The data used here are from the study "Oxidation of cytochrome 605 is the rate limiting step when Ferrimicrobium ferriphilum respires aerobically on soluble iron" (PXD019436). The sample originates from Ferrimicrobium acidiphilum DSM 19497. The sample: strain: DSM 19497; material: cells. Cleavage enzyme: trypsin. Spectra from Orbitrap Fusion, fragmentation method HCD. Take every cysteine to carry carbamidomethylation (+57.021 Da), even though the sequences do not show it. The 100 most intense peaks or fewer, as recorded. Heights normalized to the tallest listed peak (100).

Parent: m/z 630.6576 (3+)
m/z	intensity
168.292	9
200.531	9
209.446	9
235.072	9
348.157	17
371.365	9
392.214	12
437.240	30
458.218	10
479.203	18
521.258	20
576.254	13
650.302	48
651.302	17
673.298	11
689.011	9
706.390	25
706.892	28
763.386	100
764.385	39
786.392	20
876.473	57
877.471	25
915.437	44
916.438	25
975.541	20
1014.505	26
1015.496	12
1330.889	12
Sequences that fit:
1. SM(ox)LMPPIEVLLEETGSK (confidence 95%)
Modified residues: oxidation on M2
Elemental formula: C82H140N18O28S2
Error: -0.9 ppm
Intensity explained: 87%
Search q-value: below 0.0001
Source protein: DNA-directed RNA polymerase subunit omega (rpoZ, A0A0D8FST9)
Position in protein: 6-22
Species: Ferrimicrobium acidiphilum
Measured neutral mass: 1888.951 Da
Residues whose order the peaks leave open: S1-M2, P6-I7, T14-K17
What each peak is:
  235.072 b2
  348.157 b3
  392.214 y4
  437.240 int PPIE
  479.203 b4
  521.258 y5
  576.254 b5
  650.302 y6
  651.302 y6 isotope
  706.390 y13(2+)
  706.892 y13(2+) isotope
  763.386 y7
  764.385 y7 isotope
  786.392 b7
  876.473 y8
  877.471 y8 isotope
  915.437 b8
  916.438 b8 isotope
  975.541 y9
  1014.505 b9